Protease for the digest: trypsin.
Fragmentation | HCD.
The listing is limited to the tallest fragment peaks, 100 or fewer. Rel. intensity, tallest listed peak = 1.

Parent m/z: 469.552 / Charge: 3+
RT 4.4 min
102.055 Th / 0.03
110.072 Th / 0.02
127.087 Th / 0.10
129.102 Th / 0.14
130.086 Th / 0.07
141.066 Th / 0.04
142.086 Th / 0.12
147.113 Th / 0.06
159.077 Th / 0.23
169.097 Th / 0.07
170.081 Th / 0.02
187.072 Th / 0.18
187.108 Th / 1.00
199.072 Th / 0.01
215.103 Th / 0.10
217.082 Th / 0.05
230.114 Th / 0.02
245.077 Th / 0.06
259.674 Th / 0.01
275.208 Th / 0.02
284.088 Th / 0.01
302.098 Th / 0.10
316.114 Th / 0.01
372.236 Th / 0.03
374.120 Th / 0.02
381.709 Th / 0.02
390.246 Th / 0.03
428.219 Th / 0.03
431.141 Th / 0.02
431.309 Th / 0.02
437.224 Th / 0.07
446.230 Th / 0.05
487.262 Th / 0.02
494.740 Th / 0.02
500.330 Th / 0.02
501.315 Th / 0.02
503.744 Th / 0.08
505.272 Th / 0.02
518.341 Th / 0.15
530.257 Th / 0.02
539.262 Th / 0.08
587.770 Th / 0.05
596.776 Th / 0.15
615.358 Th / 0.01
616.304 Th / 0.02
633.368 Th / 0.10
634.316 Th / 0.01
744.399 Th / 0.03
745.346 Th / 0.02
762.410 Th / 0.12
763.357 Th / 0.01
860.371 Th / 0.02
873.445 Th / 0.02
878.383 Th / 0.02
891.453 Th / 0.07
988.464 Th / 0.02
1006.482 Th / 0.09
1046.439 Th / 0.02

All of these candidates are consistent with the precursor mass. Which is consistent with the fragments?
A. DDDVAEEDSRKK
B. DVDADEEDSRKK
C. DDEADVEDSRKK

Candidate B, DVDADEEDSRKK. The counts of b and y ions that match are 10 for A, 15 for B and 9 for C.

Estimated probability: 99%
Annotated peaks: 102.055 (immonium E); 129.102 (y1-H2O+); 130.086 (y1-NH3+); 147.113 (y1+); 159.077 (DA-CO internal); 187.072 (DA internal); 187.108 (a2+); 215.103 (b2+); 217.082 (DE-CO internal); 245.077 (DE internal); 259.674 (y4++); 275.208 (y2+); 302.098 (DAD internal); 316.114 (ADE internal); 372.236 (SRK internal); 374.120 (DEE internal); 381.709 (y6++); 431.141 (DADE internal); 431.309 (y3+); 437.224 (y7-H2O++); 446.230 (y7++); 487.262 (DSRK internal); 494.740 (y8-H2O++); 500.330 (y4-H2O+); 501.315 (y4-NH3+); 503.744 (y8++); 518.341 (y4+); 530.257 (y9-H2O++); 539.262 (y9++); 587.770 (y10-H2O++); 596.776 (y10++); 615.358 (y5-H2O+); 633.368 (y5+); 744.399 (y6-H2O+); 762.410 (y6+); 873.445 (y7-H2O+); 891.453 (y7+); 988.464 (y8-H2O+); 1006.482 (y8+)